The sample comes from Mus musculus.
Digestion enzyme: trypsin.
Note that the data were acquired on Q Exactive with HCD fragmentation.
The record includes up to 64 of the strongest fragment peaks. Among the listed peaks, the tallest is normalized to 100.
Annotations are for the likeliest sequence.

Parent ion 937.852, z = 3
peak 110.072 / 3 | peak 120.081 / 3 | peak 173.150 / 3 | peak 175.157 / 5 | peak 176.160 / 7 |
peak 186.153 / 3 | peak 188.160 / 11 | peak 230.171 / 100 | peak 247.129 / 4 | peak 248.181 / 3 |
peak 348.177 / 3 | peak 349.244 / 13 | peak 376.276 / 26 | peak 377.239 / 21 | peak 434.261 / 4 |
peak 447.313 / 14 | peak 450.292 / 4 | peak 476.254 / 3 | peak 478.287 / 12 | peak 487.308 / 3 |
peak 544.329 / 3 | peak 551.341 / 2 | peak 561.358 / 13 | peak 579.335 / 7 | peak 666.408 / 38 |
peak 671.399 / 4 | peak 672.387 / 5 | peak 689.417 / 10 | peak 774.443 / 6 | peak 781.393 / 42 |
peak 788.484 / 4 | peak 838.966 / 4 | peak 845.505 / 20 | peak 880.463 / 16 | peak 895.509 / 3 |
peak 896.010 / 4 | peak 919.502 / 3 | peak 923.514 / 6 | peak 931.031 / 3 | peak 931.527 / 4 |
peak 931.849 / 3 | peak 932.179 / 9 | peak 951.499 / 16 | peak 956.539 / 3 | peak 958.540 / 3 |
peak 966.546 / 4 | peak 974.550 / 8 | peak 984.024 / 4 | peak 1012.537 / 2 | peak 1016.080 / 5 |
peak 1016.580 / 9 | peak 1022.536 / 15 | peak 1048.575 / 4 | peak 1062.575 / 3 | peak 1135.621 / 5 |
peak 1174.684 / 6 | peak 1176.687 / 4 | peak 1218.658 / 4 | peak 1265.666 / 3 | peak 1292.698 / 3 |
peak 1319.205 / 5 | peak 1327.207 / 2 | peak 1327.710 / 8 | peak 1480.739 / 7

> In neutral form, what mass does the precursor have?
Subtract 1.00728 from the m/z and multiply the result by 3: 2810.534 Da.

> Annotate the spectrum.
immonium F 120.08
tag ion 230.17
a1 349.24
y1 376.28
b1 377.24
y2 447.31
a2 450.29
b2 478.29
internal-K[+229.1629]E 487.31
y3-NH3 544.33
a3 551.34
y3 561.36
b3 579.34
y8²⁺ 666.41
y4-NH3 672.39
y4 689.42
y10²⁺ 774.44
b5 781.39
y5 788.48
y11²⁺ 838.97
y6 845.51
b6 880.46
y12²⁺ 895.51
y12²⁺ M+1 896.01
b13²⁺ 919.50
y13²⁺ 931.03
y13²⁺ M+1 931.53
precursor-H2O³⁺ 931.85
precursor-NH3³⁺ 932.18
b7 951.50
y7-H2O 956.54
y14²⁺ 966.55
y7 974.55
b14²⁺ 984.02
b15²⁺ 1012.54
y15²⁺ 1016.08
y15²⁺ M+1 1016.58
b8 1022.54
b9 1135.62
b12 1480.74

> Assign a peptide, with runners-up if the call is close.
[+229.1629]-FTTSDVAAIETDK[+229.1629]EGVQNAK[+229.1629] [0.99]

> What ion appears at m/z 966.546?
Identity of m/z 966.546: y14²⁺ - the last 14 residues (AAIETDKEGVQNAK), charge 2+.

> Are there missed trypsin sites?
No cut occurred after K13, so the count is 1.

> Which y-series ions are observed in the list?
y1, y2, y3, y4, y5, y6, y7, y8, y10, y11, y12, y13, y14 and y15.

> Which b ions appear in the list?
b1, b2, b3, b5, b6, b7, b8, b9, b12, b13, b14 and b15.